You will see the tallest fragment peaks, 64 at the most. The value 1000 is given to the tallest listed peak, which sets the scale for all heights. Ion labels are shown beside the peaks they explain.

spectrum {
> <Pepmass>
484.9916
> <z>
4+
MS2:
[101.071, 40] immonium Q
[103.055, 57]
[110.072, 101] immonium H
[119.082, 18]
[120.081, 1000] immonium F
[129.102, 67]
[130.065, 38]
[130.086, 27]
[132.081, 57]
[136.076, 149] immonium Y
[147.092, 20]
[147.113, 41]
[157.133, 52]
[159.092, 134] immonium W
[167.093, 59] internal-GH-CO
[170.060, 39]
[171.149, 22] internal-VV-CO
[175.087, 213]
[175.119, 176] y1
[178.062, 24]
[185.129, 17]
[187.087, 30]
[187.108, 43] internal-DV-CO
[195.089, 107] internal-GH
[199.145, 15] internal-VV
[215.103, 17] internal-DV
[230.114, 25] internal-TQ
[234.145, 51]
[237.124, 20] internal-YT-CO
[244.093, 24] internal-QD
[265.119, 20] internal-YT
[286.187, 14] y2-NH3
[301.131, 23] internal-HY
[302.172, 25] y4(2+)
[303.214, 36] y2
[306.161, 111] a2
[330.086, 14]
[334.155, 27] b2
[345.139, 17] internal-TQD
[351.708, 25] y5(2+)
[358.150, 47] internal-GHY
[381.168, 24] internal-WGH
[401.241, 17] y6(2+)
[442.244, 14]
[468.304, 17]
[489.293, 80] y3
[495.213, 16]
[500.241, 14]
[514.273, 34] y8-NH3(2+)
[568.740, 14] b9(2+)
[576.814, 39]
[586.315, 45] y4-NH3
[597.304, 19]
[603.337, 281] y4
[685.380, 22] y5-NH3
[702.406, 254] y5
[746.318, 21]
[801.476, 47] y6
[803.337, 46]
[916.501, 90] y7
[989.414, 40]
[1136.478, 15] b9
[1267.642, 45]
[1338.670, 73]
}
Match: FWGHYTTQDVVNWKR [high]
Elemental formula: C91H125N25O23; Cleavages seen: 8 of 14; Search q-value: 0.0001; Protein match: Sucrose-6-phosphate hydrolase (sacA, P07819); Organism: Bacillus subtilis; Measured neutral mass: 1935.937 Da

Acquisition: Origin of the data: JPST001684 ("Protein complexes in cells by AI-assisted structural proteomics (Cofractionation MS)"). The sample analysed here came from Bacillus subtilis subsp. subtilis str. 168. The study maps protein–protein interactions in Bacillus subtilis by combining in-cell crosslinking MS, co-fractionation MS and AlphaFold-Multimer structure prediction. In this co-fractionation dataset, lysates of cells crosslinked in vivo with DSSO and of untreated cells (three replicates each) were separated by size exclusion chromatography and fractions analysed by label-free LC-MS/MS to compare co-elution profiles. Experimental condition: strain: 168. Cleavage enzyme: trypsin. What were the spectra measured on? Q Exactive.